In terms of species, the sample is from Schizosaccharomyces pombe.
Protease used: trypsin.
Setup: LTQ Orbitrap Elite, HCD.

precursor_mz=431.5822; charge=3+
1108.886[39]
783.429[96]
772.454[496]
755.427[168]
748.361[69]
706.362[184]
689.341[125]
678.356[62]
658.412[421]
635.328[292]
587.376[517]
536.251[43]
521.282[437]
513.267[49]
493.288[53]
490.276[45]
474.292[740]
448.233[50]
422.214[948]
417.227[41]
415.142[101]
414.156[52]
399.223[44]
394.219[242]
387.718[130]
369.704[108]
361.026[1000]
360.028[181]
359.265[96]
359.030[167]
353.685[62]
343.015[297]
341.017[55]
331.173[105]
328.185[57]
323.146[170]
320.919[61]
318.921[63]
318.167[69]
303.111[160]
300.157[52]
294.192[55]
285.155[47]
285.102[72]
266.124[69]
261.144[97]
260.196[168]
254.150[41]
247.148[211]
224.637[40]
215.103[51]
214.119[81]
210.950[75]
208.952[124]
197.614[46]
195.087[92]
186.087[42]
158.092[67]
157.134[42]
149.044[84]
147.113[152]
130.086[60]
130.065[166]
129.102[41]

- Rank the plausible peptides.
  1. GHAGVVNALDVLK: 0.99

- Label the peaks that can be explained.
  y1-H2O (129.102) | y1-NH3 (130.086) | y1 (147.113) | int(NA-CO) (158.092) | int(NA) (186.087) | b2 (195.087) | int(VN) (214.119) | int(DV) (215.103) | y2 (260.196) | b6++ (261.144) | b3 (266.124) | int(VNA) (285.155) | y5++ (294.192) | int(ALD) (300.157) | b7++ (318.167) | b4 (323.146) | int(LDV) (328.185) | b8++ (353.685) | y3 (359.265) | a5 (394.219) | int(ALDV) (399.223) | b5 (422.214) | y4 (474.292) | a6 (493.288) | b6 (521.282) | y5 (587.376) | b7 (635.328) | y6 (658.412) | b8-NH3 (689.341) | b8 (706.362) | y7-NH3 (755.427) | y7 (772.454)

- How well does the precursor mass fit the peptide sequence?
  Computed m/z 431.5822, giving 0.0 ppm error.

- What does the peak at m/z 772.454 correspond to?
  m/z 772.454 = y7; the last 7 residues (NALDVLK), charge 1+.

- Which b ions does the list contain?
  b2, b3, b4, b5, b6, b7 and b8.